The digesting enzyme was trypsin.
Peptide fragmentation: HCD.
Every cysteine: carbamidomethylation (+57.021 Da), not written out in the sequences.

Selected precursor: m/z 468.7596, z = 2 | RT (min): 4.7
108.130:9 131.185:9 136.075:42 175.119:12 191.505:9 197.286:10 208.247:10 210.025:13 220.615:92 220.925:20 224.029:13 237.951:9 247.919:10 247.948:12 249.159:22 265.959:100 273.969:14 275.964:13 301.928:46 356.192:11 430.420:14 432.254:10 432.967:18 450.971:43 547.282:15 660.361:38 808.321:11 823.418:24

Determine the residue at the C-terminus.
Arginine [R].

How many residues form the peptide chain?
The peptide has 7 residues.

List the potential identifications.
IYLDEKR
Probability: 99%

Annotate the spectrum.
mz,ion
175.119,y1
432.254,y3
547.282,y4
660.361,y5
823.418,y6
249.159,a2
136.075,imm(Y)

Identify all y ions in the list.
y1, y3, y4, y5 and y6.

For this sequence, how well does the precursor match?
Theoretical m/z = 468.7611, thus error = -3.2 ppm.

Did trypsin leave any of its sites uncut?
Yes: after K6 (1 in all).